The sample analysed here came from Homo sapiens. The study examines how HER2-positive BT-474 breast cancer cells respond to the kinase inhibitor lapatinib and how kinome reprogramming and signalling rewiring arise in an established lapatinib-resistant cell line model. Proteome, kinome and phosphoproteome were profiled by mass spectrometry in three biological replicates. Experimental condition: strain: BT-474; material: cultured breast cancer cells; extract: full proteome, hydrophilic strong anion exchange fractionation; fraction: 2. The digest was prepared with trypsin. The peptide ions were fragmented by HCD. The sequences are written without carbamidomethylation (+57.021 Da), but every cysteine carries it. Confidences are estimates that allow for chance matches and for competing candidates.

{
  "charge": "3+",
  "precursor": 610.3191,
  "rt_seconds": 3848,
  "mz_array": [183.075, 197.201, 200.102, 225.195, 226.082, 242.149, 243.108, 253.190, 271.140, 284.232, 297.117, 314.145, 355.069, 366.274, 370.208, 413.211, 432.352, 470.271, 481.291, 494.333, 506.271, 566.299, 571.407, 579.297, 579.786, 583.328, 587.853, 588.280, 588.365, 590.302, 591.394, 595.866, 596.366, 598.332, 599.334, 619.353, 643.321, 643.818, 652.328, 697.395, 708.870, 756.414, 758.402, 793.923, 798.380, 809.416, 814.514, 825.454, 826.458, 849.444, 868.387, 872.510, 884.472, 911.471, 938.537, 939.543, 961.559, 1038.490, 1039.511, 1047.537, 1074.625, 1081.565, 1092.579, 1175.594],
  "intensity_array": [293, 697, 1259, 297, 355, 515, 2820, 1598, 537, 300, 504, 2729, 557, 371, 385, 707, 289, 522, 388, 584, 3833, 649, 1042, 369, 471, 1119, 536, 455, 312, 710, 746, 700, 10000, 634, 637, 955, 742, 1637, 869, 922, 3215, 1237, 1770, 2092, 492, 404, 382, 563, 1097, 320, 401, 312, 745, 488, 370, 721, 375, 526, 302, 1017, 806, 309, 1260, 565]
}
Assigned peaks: 506.271: y4; 619.353: y5 +L; 756.414: y6 +H; 884.472: y7 +Q; 1047.537: y8 +Y; 1175.594: y9 +Q; 652.328: y10++ +Q; 708.870: y11++ +L; 758.402: y12++ +V; 793.923: y13++ +A; 243.108: b2 +[Carbamyl]-AQ; 314.145: b3 +A; 413.211: b4 +V; 579.297: y9-H2O++; 579.786: y9-NH3++; 643.321: y10-H2O++; 643.818: y10-NH3++; 849.444: y14-NH3++; 226.082: b2-NH3; 297.117: b3-NH3; 200.102: internal QA; 242.149: internal LQ; 370.208: internal LQQ
Proposed peptides:
#1 [Carbamyl]-AQAVLQQYQHLPSFR: high, 99%
Modifications: carbamylation on the N-terminus; Molecular formula: C82H125N25O23; Precursor error: -1.4 ppm; Intensity explained: 46%; Bonds covered: 10 of 14; Protein: Vacuolar protein sorting-associated protein 51 homolog (VPS51, Q9UID3); Observed mass: 1827.935 Da